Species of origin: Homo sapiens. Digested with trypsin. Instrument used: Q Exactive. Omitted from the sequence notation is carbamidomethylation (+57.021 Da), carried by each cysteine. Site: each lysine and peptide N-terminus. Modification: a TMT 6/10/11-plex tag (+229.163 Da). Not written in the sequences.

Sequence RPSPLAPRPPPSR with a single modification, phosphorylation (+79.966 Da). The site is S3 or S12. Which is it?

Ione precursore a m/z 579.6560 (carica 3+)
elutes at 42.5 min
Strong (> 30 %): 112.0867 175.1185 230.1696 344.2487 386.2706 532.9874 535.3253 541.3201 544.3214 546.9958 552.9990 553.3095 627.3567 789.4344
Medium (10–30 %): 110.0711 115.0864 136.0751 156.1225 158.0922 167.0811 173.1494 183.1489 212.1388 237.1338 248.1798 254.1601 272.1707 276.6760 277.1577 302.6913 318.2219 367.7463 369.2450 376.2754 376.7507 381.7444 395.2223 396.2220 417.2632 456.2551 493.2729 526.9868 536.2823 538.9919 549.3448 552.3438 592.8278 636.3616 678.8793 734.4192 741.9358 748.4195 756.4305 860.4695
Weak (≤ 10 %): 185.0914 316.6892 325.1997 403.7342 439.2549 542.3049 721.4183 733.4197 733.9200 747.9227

The modified site is S3, giving RPS(ph)PLAPRPPPSR. y10^2 at 544.3214, y5 at 553.3095 and b8^2 at 592.8278 will fit S3 but will not fit S12.

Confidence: 99%
Interpreted peaks: precursor-H3PO4^3 (546.9958) | y1 (175.1185) | intact tag (230.1696) | y5 (553.3095) | y10^2 (544.3214) | y7-NH3 (789.4344) | y12-H3PO4^2 (627.3567) | immonium R-NH3 (112.0867) | b1 (386.2706) | b3-H3PO4 (552.3438) | b8^2 (592.8278) | b3-H3PO4^2 (276.6760) | internal PR (254.1601) | y4 (456.2551) | internal PS-H2O (167.0811) | y1-NH3 (158.0922) | y5^2 (277.1577) | y5-NH3 (536.2823) | b5-H3PO4^2 (381.7444) | b6-H3PO4^2 (417.2632) | y7-NH3^2 (395.2223) | y7^2 (403.7342) | y8^2 (439.2549) | b4-H3PO4^2 (325.1997) | internal PS (185.0914)